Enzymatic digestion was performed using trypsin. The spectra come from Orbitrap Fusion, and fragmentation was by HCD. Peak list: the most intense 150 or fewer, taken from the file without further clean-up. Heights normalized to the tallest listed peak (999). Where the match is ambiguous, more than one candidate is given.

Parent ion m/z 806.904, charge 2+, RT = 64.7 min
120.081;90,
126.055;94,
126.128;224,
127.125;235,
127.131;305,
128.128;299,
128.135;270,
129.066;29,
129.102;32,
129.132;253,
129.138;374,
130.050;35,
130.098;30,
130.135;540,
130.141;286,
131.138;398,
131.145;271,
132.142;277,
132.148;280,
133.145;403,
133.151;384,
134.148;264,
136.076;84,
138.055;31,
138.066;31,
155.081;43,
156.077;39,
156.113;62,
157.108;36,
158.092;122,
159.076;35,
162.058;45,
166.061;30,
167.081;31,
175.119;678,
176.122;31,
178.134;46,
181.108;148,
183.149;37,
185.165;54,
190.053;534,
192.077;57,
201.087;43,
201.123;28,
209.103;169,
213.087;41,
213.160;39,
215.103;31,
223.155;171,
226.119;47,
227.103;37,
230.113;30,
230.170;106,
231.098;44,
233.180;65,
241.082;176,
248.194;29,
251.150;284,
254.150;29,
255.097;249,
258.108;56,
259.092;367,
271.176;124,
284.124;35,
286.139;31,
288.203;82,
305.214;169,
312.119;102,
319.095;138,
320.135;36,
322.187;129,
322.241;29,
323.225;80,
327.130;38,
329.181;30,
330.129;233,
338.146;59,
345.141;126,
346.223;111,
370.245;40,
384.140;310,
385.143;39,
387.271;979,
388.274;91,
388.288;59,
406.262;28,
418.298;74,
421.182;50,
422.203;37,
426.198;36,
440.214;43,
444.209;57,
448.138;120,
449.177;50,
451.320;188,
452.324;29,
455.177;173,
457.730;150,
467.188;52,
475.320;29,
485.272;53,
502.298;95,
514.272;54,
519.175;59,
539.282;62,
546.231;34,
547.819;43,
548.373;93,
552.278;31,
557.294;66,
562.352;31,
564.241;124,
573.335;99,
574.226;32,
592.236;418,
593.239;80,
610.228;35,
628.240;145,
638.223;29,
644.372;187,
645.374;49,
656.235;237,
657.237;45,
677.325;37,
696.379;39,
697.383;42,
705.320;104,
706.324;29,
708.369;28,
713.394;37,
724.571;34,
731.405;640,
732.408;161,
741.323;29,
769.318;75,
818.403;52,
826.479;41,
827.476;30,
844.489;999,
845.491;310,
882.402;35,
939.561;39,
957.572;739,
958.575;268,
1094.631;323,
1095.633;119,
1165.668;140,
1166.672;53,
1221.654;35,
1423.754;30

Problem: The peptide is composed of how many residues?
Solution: The peptide has 14 residues.

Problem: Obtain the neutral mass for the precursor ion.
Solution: From (m/z − 1.00728) × 2 we get 1611.793 Da.

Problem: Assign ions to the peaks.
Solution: y1+ +R = 175.119, y2+ +L = 288.203, y3+ +V = 387.271, y4+ +D = 502.298, y5+ +A = 573.335, y6+ +A = 644.372, y7+ +S = 731.405, y8+ +L = 844.489, y9+ +L = 957.572, y10+ +H = 1094.631, y10++ = 547.819, y11+ +A = 1165.668, y13+ +EE = 1423.754, b1+ +[+42.0106]-M[+15.9949] = 190.053, b2+ +E = 319.095, b3+ +E = 448.138, b4+ +A = 519.175, b5+ +H = 656.235, b6+ +L = 769.318, b7+ +L = 882.402, y1-H2O+ = 157.108, y1-NH3+ = 158.092, y2-NH3+ = 271.176, y3-NH3+ = 370.245, y4-NH3+ = 485.272, y7-H2O+ = 713.394, y8-H2O+ = 826.479, y9-H2O+ = 939.561, b2-CH4SO+ = 255.097, b3-CH4SO+ = 384.140, b4-CH4SO+ = 455.177, b5-CH4SO+ = 592.236, b5-H2O+ = 638.223, b6-CH4SO+ = 705.320, b7-CH4SO+ = 818.403, a1+ = 162.058, a5+ = 628.240, a6+ = 741.323, internal SA = 159.076, internal AH-CO = 181.108, internal VL-CO = 185.165, internal EA = 201.087, internal LS = 201.123, internal AH = 209.103, internal VL = 213.160, internal DV = 215.103, internal HL-CO = 223.155, internal SAA = 230.113, internal EE-CO = 231.098, internal EE-H2O = 241.082, internal HL = 251.150, internal AAD = 258.108, internal EE = 259.092, internal ADV = 286.139, internal EEA-H2O = 312.119, internal EAH-H2O = 320.135, internal AHL = 322.187, internal EEA = 330.129, internal EAH = 338.146, internal SAAD = 345.141, internal EEAH = 467.188, tag reporter = 126.128, tag reporter = 127.125, tag reporter = 127.131, tag reporter = 128.128, tag reporter = 128.135, tag reporter = 129.132, tag reporter = 129.138, tag reporter = 130.135, tag reporter = 130.141, tag reporter = 131.138, tag reporter = 131.145, tag reporter = 132.142, tag reporter = 132.148, tag reporter = 133.145, tag reporter = 133.151, tag reporter = 134.148, y1+ 13C = 176.122, b3-CH4SO+ 13C = 385.143, y3+ 13C = 388.274, b5-CH4SO+ 13C = 593.239, y6+ 13C = 645.374, b5+ 13C = 657.237, b6-CH4SO+ 13C = 706.324, y7+ 13C = 732.408, y8-H2O+ 13C = 827.476, y8+ 13C = 845.491, y9+ 13C = 958.575, y10+ 13C = 1095.633, y11+ 13C = 1166.672

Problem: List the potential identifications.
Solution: [+42.0106]-M[+15.9949]EEAHLLSAADVLR - 99%

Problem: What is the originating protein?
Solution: Sarcoplasmic/endoplasmic reticulum calcium ATPase 3 (Atp2a3, P18596), residues 1 to 14.

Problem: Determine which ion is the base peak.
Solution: At m/z 844.489: y8+, corresponding to the last 8 residues (LSAADVLR), charge 1+.

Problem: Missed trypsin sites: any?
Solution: No site was missed.

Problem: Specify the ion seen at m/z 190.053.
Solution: It is b1+ at m/z 190.053: the first residue (M), charge 1+.